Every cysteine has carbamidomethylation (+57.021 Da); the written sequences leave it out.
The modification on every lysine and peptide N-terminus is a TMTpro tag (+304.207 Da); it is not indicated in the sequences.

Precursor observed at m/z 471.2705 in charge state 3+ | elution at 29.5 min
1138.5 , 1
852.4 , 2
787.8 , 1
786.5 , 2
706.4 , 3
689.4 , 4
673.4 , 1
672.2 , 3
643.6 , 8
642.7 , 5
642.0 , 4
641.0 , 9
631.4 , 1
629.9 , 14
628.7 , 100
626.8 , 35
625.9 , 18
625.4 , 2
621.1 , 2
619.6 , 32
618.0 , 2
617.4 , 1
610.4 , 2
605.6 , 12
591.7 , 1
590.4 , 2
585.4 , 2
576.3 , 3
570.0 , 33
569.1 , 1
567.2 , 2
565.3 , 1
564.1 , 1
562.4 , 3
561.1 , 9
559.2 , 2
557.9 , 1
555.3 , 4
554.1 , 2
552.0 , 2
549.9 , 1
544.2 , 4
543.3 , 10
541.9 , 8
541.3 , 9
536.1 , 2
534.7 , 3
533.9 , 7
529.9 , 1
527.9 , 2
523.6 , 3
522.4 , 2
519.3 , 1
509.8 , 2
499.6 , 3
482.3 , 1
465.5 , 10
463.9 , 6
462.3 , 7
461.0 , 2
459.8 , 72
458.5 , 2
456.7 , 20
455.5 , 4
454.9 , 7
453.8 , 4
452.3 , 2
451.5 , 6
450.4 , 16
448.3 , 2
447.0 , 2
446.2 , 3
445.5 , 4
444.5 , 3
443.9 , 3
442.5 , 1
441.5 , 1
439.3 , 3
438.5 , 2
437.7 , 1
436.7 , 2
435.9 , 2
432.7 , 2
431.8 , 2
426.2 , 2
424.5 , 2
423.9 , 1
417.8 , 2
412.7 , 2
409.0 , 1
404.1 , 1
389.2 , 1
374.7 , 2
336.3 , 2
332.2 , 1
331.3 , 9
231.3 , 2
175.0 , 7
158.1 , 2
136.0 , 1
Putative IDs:
1. RVYQTEGVR | 99%
Elemental formula: C55[13C]7H103N17[15N]2O18; Monoisotopic mass: 1410.7904 Da; Mass error: -0.5 ppm; Intensity explained: 33%; Bonds covered: 6 of 8; From protein: Solute carrier family 25 member 33 (Slc25a33, Q3TZX3); Taxon: Mus musculus; Neutral mass: 1410.790 Da; Order not fixed by the main ion series: R1-Y3
Fragment annotation:
175.0 y1
331.3 y3
459.8 y4
561.1 y5
689.4 y6
541.3 b6++
570.0 b7++
619.6 b8++
158.1 y1-NH3
543.3 b2-NH3
465.5 parent-H2O+++
461.0 y4 13C
544.2 b2-NH3 13C

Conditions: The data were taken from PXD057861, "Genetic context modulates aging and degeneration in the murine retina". Organism: Mus musculus. The sample: material: retina; mixed conditions: nine mouse strains at 4, 12 and 18 months, both sexes, plus pooled carrier channel. Cleaved with trypsin. Recorded with CID fragmentation (instrument: Orbitrap Eclipse). Low-resolution MS/MS; allow 0.5 m/z on fragment masses.